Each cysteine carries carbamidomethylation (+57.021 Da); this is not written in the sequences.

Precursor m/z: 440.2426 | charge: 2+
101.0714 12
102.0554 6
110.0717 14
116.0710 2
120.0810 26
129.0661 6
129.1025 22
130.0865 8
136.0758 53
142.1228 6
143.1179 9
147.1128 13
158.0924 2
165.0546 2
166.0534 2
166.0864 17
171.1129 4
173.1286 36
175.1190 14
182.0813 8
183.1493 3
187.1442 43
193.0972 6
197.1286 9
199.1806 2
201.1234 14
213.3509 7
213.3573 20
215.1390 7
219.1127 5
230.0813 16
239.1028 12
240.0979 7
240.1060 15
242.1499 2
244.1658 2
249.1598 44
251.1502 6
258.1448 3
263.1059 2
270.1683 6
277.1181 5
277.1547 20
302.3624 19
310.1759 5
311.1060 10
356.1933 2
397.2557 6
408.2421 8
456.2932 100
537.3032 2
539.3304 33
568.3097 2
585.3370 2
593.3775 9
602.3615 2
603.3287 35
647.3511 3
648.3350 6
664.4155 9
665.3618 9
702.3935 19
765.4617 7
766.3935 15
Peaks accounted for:
136.0758,imm. Y
158.0924,y1-17
175.1190,y1
249.1598,a2
277.1547,b2
408.2421,prec-64^2
456.2932,y4
539.3304,y5-64
603.3287,y5
702.3935,y6-64
766.3935,y6
What it could be:
  IYM(ox)PIAR - 0.98
Formula: C40H66N10O10S | Calculated mass: 878.4684 Da | Mass error: +2.5 ppm | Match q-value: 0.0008 | Precursor neutral mass: 878.471 Da | Residues the ladder does not order: P4-A6

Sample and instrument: The sample analysed here came from Legionella pneumophila. For digestion, trypsin was used. The mass spectrometer used was Q Exactive, with HCD as the fragmentation method.